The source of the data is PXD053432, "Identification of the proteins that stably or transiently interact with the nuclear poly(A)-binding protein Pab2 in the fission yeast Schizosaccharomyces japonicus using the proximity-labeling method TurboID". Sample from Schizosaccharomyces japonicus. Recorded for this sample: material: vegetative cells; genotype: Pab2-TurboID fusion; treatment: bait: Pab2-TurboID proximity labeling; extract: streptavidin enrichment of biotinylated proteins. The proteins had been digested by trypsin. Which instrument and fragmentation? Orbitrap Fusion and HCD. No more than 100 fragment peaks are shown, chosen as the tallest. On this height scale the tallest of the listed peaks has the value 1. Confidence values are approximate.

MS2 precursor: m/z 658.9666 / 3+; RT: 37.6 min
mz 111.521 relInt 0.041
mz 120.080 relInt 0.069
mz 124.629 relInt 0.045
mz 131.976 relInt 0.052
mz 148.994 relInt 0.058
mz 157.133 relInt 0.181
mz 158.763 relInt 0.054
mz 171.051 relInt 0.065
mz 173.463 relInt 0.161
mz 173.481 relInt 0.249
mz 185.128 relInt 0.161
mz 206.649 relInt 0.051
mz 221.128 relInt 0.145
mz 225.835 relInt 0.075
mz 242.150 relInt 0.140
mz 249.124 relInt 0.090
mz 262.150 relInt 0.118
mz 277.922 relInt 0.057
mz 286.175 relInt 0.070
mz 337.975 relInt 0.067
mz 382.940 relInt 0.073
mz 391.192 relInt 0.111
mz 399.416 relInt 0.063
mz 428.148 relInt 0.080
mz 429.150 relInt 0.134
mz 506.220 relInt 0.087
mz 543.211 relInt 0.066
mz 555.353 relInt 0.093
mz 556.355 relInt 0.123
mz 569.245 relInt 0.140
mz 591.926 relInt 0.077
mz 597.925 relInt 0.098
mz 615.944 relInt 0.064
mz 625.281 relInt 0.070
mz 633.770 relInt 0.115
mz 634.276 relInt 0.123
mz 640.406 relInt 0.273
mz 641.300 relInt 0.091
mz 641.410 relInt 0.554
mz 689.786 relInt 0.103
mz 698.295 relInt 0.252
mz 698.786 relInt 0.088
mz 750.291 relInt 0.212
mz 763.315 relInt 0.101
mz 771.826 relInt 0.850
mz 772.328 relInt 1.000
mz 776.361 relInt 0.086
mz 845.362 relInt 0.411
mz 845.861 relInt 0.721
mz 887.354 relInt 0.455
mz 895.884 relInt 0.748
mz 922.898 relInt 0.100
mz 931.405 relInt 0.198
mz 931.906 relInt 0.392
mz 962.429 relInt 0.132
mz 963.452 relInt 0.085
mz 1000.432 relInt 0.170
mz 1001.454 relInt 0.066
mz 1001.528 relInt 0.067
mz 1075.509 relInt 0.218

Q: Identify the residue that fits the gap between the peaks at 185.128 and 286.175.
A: A gap of 101.047 fits threonine (T), residue mass 101.048.

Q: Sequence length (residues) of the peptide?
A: 16 residues in total.

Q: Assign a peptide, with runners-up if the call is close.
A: LATFFEEHLHEDDESR
How sure: confident

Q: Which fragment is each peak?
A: y2 at 262.150; y3 at 391.192; y4 at 506.220; y6 at 750.291; y7 at 887.354; y8 at 1000.432; y9 2+ at 569.245; y10 2+ at 633.770; y11 2+ at 698.295; y12 2+ at 771.826; y13 2+ at 845.362; y14 2+ at 895.884; y15 2+ at 931.405; b2 at 185.128; b3 at 286.175; y11-NH3 2+ at 689.786; y12-NH3 2+ at 763.315; y15-NH3 2+ at 922.898; a2 at 157.133; int(TF-CO) at 221.128; int(TF) at 249.124; F immonium at 120.080; y10 2+ M+1 at 634.276; y12 2+ M+1 at 772.328; y13 2+ M+1 at 845.861; y15 2+ M+1 at 931.906

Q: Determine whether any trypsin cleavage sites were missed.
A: There are none.

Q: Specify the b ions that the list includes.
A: b2 and b3.

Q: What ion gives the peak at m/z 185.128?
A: Peak m/z 185.128 -> b2: the first 2 residues (LA), charge 1+.